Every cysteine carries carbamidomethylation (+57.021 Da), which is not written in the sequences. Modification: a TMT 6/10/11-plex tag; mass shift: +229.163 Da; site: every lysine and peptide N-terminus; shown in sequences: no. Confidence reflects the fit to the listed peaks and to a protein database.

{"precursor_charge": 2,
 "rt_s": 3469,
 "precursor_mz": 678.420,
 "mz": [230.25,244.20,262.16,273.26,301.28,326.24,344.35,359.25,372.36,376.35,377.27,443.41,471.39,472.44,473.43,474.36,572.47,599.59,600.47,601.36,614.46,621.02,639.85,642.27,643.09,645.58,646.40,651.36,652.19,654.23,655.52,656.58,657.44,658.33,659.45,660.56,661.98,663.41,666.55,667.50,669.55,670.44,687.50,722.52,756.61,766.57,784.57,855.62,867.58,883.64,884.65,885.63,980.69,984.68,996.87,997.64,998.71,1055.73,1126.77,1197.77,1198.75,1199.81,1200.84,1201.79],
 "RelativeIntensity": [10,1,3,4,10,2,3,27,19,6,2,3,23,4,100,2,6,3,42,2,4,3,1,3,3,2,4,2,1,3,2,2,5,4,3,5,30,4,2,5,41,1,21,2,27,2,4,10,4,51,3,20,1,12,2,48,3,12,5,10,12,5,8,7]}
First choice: AAVESPVPK
Posterior probability: 0.99
Modifications: only the fixed ones; Theoretical neutral mass: 1354.8226 Da; Intensity explained: 62%; Bond coverage: 8 of 8; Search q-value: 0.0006; From protein: Transmembrane protein 102 (TMEM102, Q8N9M5); Measured neutral mass: 1354.825 Da; Order taken from the database: none
Marked peaks:
| m/z | ion |
|---|---|
| 376.35 | y1 |
| 473.43 | y2 |
| 572.47 | y3 |
| 756.61 | y5 |
| 885.63 | y6 |
| 984.68 | y7 |
| 1055.73 | y8 |
| 301.28 | b1 |
| 372.36 | b2 |
| 471.39 | b3 |
| 600.47 | b4 |
| 687.50 | b5 |
| 784.57 | b6 |
| 883.64 | b7 |
| 980.69 | b8 |
| 359.25 | y1-NH3 |
| 867.58 | y6-H2O |
| 766.57 | b6-H2O |
| 273.26 | a1 |
| 344.35 | a2 |
| 855.62 | a7 |
| 377.27 | y1 isotope |
| 472.44 | b3 isotope |
| 474.36 | y2 isotope |
| 601.36 | b4 isotope |
| 884.65 | b7 isotope |

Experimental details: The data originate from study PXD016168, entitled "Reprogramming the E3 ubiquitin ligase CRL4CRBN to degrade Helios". The analysed material came from Homo sapiens. Sample conditions: run type: fraction series; strain: Jurkat; material: cells; health: T-cell acute lymphoblastic leukemia cell line; time: 4 hours; tmt channels: vehicle (DMSO) x3, ALV1 1 µM, ALV2 1 µM; fraction: 20. Protein digestion was performed with trypsin. Fragment spectra were generated by CID and measured on Orbitrap Fusion Lumos. Expect fragment mass errors of up to 0.5 m/z.